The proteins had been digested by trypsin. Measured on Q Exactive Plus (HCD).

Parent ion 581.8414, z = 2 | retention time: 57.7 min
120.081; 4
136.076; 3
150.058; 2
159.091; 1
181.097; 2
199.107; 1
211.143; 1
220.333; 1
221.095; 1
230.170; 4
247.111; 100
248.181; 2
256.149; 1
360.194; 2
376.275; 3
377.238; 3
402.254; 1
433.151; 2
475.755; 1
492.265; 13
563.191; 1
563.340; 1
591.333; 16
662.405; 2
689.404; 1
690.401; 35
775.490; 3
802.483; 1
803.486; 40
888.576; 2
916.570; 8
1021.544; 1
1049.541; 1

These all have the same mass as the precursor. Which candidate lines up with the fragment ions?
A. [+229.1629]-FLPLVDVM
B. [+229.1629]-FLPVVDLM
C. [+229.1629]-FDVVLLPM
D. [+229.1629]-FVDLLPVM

Choose C, [+229.1629]-FDVVLLPM. In terms of matched b and y ions, the counts are 2 for A, 2 for B, 9 for C and 3 for D.

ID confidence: 99%
Annotation:
- F immonium, 120.081
- y1, 150.058
- internal LP, 211.143
- intact tag, 230.170
- y2, 247.111
- y3, 360.194
- b1, 377.238
- b2, 492.265
- a3, 563.340
- b3, 591.333
- a4, 662.405
- b4, 690.401
- a5, 775.490
- b5, 803.486
- a6, 888.576
- b6, 916.570